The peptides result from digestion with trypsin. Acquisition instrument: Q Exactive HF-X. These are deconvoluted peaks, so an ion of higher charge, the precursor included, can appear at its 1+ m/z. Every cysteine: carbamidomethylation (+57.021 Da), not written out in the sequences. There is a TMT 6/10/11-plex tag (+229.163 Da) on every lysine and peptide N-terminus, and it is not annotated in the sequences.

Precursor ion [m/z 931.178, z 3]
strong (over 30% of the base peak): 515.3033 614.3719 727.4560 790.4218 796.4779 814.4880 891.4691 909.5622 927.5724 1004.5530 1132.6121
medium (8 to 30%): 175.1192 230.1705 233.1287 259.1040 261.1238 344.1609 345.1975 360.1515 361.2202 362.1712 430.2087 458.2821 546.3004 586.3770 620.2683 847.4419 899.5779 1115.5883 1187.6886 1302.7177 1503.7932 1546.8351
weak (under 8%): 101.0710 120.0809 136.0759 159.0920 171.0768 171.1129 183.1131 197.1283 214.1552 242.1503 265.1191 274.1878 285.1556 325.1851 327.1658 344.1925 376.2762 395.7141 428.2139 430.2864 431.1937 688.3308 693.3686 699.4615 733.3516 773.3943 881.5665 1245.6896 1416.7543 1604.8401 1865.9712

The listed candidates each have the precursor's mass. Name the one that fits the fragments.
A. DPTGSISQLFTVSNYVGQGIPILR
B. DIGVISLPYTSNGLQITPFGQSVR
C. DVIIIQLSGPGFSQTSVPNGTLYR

Answer: B

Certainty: 0.99
Peak assignments:
immonium Q: 101.0710
immonium F: 120.0809
immonium Y: 136.0759
internal-IG: 171.1129
y1: 175.1192
internal-LQ-CO: 214.1552
intact tag: 230.1705
internal-PY-CO: 233.1287
internal-LQ: 242.1503
internal-SNG: 259.1040
internal-PY: 261.1238
internal-YT: 265.1191
y2: 274.1878
internal-NGL: 285.1556
internal-PYT-H2O: 344.1609
y3-NH3: 344.1925
b1: 345.1975
internal-TSNG: 360.1515
y3: 361.2202
internal-PYT: 362.1712
y7 2+: 395.7141
internal-PFGQ: 430.2087
a2: 430.2864
b2: 458.2821
b3: 515.3033
y5: 546.3004
a4: 586.3770
b4: 614.3719
internal-PYTSNG: 620.2683
y6: 693.3686
a5: 699.4615
b5: 727.4560
y7-NH3: 773.3943
y7: 790.4218
b6-H2O: 796.4779
b6: 814.4880
y8: 891.4691
a7: 899.5779
b7-H2O: 909.5622
b7: 927.5724
y9: 1004.5530
y10-NH3: 1115.5883
y10: 1132.6121
b9: 1187.6886
y11: 1245.6896
y12: 1302.7177
y13: 1416.7543
y14: 1503.7932
b13: 1546.8351
y15: 1604.8401